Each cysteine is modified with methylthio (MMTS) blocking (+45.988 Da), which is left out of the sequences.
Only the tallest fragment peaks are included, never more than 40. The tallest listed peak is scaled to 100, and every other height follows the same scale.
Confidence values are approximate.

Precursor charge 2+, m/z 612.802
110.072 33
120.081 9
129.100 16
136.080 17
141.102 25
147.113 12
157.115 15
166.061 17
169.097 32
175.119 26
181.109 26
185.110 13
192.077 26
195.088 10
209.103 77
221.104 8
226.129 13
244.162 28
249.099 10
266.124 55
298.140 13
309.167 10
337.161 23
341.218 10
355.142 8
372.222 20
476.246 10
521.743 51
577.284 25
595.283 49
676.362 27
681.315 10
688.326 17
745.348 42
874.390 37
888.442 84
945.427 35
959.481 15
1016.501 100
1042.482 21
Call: AHGAPDTSELAR
Estimated confidence: secure
Runners-up: none
PTMs: none | Formula: C50H81N17O19 | Backbone bonds with an ion: 6 of 11 | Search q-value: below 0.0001 | From protein: Alpha-ketoglutarate dehydrogenase subunit 4 (MRPS36, A0A8V0Y857) | Position in protein: 82-93 | Observed mass: 1223.589 Da | Residues whose order the peaks leave open: P5-D6, T7-A11
Marked peaks:
| m/z | ion |
|---|---|
| 175.12 | y1 |
| 676.36 | y6 |
| 888.44 | y8 |
| 959.48 | y9 |
| 1016.50 | y10 |
| 577.28 | y11++ |
| 209.10 | b2 |
| 266.12 | b3 |
| 337.16 | b4 |
| 181.11 | a2 |
| 309.17 | a4 |
| 141.10 | internal-AP-CO |
| 169.10 | internal-AP |
| 195.09 | internal-HG |
| 110.07 | immonium H |

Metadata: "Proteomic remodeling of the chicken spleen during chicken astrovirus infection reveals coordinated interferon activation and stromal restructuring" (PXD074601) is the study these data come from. The biological material was derived from Gallus gallus. Conditions of this sample: strain: specific-pathogen-free White Leghorn; material: spleen; time: 4 days post-infection. Enzyme: trypsin. MS/MS acquired on Q Exactive.